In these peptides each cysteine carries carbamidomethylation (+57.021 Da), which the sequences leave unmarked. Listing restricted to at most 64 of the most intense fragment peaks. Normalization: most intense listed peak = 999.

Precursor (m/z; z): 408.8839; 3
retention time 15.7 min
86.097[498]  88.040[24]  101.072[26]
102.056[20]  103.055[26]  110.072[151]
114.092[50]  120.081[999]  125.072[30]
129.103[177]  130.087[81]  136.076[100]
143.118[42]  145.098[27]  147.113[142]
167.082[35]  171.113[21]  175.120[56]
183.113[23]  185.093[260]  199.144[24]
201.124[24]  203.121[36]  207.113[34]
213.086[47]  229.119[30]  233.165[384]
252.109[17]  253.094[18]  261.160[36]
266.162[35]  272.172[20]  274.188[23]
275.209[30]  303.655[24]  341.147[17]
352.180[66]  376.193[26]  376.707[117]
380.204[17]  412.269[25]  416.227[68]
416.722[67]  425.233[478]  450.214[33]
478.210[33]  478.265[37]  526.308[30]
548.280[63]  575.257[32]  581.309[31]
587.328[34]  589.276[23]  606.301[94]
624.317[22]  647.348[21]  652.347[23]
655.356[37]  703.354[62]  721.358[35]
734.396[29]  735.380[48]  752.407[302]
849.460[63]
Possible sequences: {"FIDPPENHKK": "confident"}
Mods: none
Monoisotopic mass: 1223.6299 Da
Share of listed intensity explained: 81%
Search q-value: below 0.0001
Protein match: Methylenetetrahydrofolate dehydrogenase [NAD(+)] (FUG_LOCUS431792, A0A4E9EFZ1)
Species: Gibberella zeae
Peak identities:
86.097[498][L/I immonium]  88.040[24][D immonium]  101.072[26][?]
102.056[20][E immonium]  103.055[26][?]  110.072[151][H immonium]
114.092[50][?]  120.081[999][F immonium]  125.072[30][?]
129.103[177][y1-H2O]  130.087[81][y1-NH3]  136.076[100][?]
143.118[42][?]  145.098[27][?]  147.113[142][y1]
167.082[35][?]  171.113[21][?]  175.120[56][?]
183.113[23][?]  185.093[260][int(DP-CO)]  199.144[24][?]
201.124[24][int(ID-CO)]  203.121[36][?]  207.113[34][?]
213.086[47][int(DP)]  229.119[30][int(ID)]  233.165[384][a2]
252.109[17][int(NH)]  253.094[18][?]  261.160[36][b2]
266.162[35][int(HK)]  272.172[20][?]  274.188[23][?]
275.209[30][y2]  303.655[24][?]  341.147[17][int(PEN)]
352.180[66][?]  376.193[26][?]  376.707[117][y6++]
380.204[17][int(NHK)]  412.269[25][y3]  416.227[68][y7-H2O++]
416.722[67][y7-NH3++]  425.233[478][y7++]  450.214[33][?]
478.210[33][?]  478.265[37][?]  526.308[30][y4]
548.280[63][?]  575.257[32][int(PPENH)]  581.309[31][?]
587.328[34][?]  589.276[23][?]  606.301[94][int(PENHK)]
624.317[22][?]  647.348[21][?]  652.347[23][?]
655.356[37][y5]  703.354[62][int(PPENHK)]  721.358[35][?]
734.396[29][y6-H2O]  735.380[48][y6-NH3]  752.407[302][y6]
849.460[63][y7]

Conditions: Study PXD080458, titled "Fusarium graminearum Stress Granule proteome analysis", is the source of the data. Sample source (organism): Fusarium graminearum. Sample conditions: extract: stress granule-enriched fraction. Cleaved with trypsin. These spectra were measured on Q Exactive.